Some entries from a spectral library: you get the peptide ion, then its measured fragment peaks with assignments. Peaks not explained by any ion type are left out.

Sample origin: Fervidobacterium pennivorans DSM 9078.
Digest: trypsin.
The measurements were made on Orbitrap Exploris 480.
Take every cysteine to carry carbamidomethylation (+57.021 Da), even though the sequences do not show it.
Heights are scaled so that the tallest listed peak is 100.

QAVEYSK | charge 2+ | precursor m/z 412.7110
129.102 87 y1-H2O+
130.086 48 y1-NH3+
136.076 38 imm. Y
143.118 13 internal AV-CO
147.113 77 y1+
171.113 13 internal AV
172.108 24 a2+
182.092 55 b2-H2O+
183.077 23 b2-NH3+
200.103 11 b2+
201.124 15 internal VE-CO
216.135 28 y2-H2O+
229.119 24 internal VE
234.145 100 y2+
281.161 22 b3-H2O+
282.142 16 b3-NH3+
397.208 79 y3+
403.706 82 precursor-H2O++
410.203 42 b4-H2O+
508.240 51 y4-H2O+
526.250 78 y4+
573.268 21 b5-H2O+
625.319 46 y5+
660.299 10 b6-H2O+
696.357 15 y6+
Certainty: 99%

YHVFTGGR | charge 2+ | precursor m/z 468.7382
120.081 8 imm. F
136.076 15 imm. Y
158.092 6 y1-NH3+
175.119 11 y1+
209.140 16 internal HV-CO
237.135 14 internal HV
273.134 26 a2+
301.128 83 b2+
373.183 6 y4-NH3+
387.206 33 y7++
390.210 10 y4+
400.197 16 b3+
537.278 64 y5+
636.346 100 y6+
Certainty: 99%

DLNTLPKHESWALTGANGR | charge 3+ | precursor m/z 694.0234
159.091 21 imm. W
175.119 23 y1+
198.087 13 internal NT-H2O
201.123 100 a2+
216.097 16 internal NT
226.155 24 internal PK
229.118 28 b2+
343.160 12 b3+
426.197 22 b4-H2O+
444.208 24 b4+
474.242 50 y5+
539.283 9 b5-H2O+
575.289 84 y6+
649.815 17 y12++
688.371 62 y7+
759.410 51 y8+
762.389 38 y14++
765.366 9 internal PKHESW
818.926 9 y15++
926.475 12 y17++
945.490 19 y9+
1032.522 29 y10+
1161.566 20 y11+
1298.622 15 y12+
Certainty: 99%

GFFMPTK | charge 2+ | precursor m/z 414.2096
120.081 100 imm. F
129.102 14 y1-H2O+
130.086 6 y1-NH3+
147.113 16 y1+
171.113 5 internal PT-CO
177.102 69 a2+
199.108 8 internal PT
205.097 9 b2+
230.150 3 y2-H2O+
248.161 10 y2+
251.121 7 internal FM-CO
279.116 3 internal FM
327.203 5 y3-H2O+
330.148 2 internal MPT
345.213 53 y3+
458.245 2 y4-H2O+
476.253 11 y4+
623.322 14 y5+
Certainty: 99%

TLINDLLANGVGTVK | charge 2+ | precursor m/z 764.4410
129.102 31 y1-H2O+
147.113 16 y1+
187.144 100 a2+
199.180 20 internal LI-CO
215.139 91 b2+
227.175 21 internal LI
228.134 11 internal IN
328.224 9 b3+
343.161 34 internal IND
404.250 21 y4+
456.244 11 internal LIND
539.282 9 b5-H2O+
540.271 8 b5-NH3+
557.291 8 b5+
560.341 17 y6+
674.382 24 y7+
745.424 51 y8+
858.504 53 y9+
971.589 21 y10+
1086.614 23 y11+
1200.657 50 y12+
1313.743 19 y13+
Certainty: 99%

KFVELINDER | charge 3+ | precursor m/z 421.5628
120.081 100 imm. F
175.119 23 y1+
304.162 69 y2+
419.186 11 y3+
504.283 15 b4+
516.203 11 y4-NH3+
533.230 55 y4+
589.371 9 a5+
599.354 8 b5-H2O+
617.367 31 b5+
Certainty: 99%